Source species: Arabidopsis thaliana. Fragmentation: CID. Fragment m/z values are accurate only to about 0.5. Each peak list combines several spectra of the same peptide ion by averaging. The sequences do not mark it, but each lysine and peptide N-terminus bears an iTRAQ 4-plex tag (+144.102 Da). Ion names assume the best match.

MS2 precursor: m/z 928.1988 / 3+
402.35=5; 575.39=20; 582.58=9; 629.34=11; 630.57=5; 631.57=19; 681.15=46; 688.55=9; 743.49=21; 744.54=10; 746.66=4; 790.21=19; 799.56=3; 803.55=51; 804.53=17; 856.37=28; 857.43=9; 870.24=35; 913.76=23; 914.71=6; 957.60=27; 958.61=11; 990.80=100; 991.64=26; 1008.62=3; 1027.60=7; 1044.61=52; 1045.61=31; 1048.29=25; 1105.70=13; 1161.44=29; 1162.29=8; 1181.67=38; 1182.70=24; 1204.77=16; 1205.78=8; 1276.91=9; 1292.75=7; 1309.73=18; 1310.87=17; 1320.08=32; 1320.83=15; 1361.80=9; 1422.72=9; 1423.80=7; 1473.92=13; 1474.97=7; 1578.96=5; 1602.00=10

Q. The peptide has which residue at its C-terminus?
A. The residue is arginine (R).

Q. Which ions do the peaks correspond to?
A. 402.35: y4, 629.34: y6, 743.49: y7, 957.60: y9, 1044.61: y10, 1181.67: y11, 1309.73: y12, 1422.72: y13, 1578.96: y15, 790.21: y15++, 990.80: y17++, 1048.29: y18++, 1161.44: y20++, 575.39: b4, 688.55: b5, 803.55: b6, 1204.77: b8, 631.57: b9++, 1473.92: b11, 1602.00: b12, 870.24: b13++, 913.76: b14++, 1027.60: y10-NH3, 582.58: y11-H2O++, 1292.75: y12-NH3, 681.15: b10++ or b16+++, 744.54: y7 isotope, 804.53: b6 isotope, 958.61: y9 isotope, 1045.61: y10 isotope, 1182.70: y11 isotope, 1205.78: b8 isotope, 1310.87: y12 isotope, 1423.80: y13 isotope, 1474.97: b11 isotope

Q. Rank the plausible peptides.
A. GLFIIDKEGVIQHSTINNLGIGR
Estimated confidence: 99%
Alternative assignments: nothing close

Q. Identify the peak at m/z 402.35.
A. Identity of m/z 402.35: y4 - the last 4 residues (GIGR), charge 1+.